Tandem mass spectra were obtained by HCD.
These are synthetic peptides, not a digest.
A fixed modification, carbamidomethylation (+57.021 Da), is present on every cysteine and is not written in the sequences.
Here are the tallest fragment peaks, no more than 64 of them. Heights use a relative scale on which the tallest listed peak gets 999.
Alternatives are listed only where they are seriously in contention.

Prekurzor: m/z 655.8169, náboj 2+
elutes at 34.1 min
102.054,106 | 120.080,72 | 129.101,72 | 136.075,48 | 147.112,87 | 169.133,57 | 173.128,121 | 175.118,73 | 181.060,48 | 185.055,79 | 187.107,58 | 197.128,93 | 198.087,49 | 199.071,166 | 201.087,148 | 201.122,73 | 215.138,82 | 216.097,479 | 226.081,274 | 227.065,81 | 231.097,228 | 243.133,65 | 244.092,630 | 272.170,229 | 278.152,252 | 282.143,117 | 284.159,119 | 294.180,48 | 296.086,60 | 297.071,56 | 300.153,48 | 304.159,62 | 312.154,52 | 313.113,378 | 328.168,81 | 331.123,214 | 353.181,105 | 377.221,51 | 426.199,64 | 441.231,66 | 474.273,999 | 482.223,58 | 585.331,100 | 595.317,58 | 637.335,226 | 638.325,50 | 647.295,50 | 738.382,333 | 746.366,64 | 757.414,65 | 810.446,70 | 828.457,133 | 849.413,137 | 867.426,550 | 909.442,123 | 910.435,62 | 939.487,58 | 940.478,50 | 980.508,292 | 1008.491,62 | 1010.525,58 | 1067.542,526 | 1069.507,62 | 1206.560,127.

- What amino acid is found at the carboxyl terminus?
  K, lysine.

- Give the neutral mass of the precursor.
  The expression (m/z − 1.00728) × 2 evaluates to 1309.619 Da.

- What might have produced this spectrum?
  NESLETYPVMK
Probability: 99%

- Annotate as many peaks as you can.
  y4 at 474.273, b2 at 244.092, y7 at 867.426, y9 at 1067.542, a2 at 216.097, b3-H2O at 313.113, y6 at 738.382, y8 at 980.508, b2-H2O at 226.081, y2 at 278.152, int(ET) at 231.097, y5 at 637.335, b3 at 331.123, y7-H2O at 849.413, int(SL-CO) at 173.128, imm(E) at 102.054, int(PV) at 197.128, y1 at 147.112, int(LE-CO) at 215.138, int(PVM) at 328.168, b2-NH3 at 227.065, int(SL) at 201.122, y1-H2O at 129.101, int(LE) at 243.133, b4-H2O at 426.199, int(PV-CO) at 169.133, y3 at 377.221, imm(Y) at 136.075